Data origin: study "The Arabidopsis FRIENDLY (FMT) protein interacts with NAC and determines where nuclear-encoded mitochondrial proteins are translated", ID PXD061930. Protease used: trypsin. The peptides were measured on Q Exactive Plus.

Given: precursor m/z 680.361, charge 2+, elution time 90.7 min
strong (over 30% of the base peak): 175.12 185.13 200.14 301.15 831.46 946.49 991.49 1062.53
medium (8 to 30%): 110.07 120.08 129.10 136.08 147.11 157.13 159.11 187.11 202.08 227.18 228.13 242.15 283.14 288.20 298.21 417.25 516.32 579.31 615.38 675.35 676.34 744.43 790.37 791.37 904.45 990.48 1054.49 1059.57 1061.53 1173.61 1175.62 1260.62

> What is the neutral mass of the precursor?
Computed: 1358.707 Da. Method: (m/z − 1.00728) × 2.

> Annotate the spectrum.
y1 = 175.12, y2 = 288.20, y3 = 417.25, y4 = 516.32, y5 = 615.38, y6 = 744.43, y7 = 831.46, y8 = 946.49, y9 = 1059.57, y10 = 1173.61, b2 = 187.11, b3 = 301.15, b3-H2O = 283.14, a2 = 159.11, internal-NL-CO = 200.14, internal-SN = 202.08, internal-NL = 228.13

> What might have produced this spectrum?
VSNLDSEVVELR - 0.99

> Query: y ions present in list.
y1, y2, y3, y4, y5, y6, y7, y8, y9 and y10.

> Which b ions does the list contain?
b2 and b3.

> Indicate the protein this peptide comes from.
(thale cress) hypothetical protein (At1g16520, A0A178W1A5), residues 41 to 52.